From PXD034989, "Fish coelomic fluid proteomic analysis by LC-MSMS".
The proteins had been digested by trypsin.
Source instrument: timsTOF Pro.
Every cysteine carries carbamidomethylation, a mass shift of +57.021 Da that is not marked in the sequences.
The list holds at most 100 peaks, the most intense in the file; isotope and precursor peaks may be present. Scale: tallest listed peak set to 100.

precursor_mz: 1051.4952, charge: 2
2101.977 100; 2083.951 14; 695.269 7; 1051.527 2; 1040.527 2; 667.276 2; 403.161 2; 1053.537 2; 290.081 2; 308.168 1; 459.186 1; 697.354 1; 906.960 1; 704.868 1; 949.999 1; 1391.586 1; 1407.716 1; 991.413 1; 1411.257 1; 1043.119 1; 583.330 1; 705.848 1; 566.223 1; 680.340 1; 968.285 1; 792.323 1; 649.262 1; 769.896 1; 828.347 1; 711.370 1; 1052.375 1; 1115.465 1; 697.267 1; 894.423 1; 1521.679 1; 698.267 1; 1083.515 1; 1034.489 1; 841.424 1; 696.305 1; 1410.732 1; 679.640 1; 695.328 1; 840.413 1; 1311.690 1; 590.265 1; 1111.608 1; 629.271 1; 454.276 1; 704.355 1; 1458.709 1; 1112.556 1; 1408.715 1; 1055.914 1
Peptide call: CEIYEPQAATVEEQVHAK, fairly high, 90%
Modified residues: only the fixed ones | Chemical formula: C90H140N24O32S | Monoisotopic mass: 2100.9786 Da | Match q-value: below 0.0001 | Source protein: Fetuin-B-like (si:ch211-284e20.8, A0A8C9YA44) | Location: 263-280 | Precursor neutral mass: 2100.976 Da | Residues the ladder does not order: C1-E2, Q7-A8, T10-V11, E13-Q14, V15-K18
Interpreted peaks: 454.276 [y4]; 711.370 [y6]; 840.413 [y7]; 1040.527 [y9]; 1407.716 [y13]; 704.355 [y13 2+]; 906.960 [y16 2+]; 290.081 [b2]; 403.161 [b3]; 566.223 [b4]; 695.269 [b5]; 792.323 [b6]; 991.413 [b8]; 1391.586 [b12]; 841.424 [y15-H2O 2+]; 667.276 [a5]; 2101.977 [prec]; 1408.715 [y13 iso1]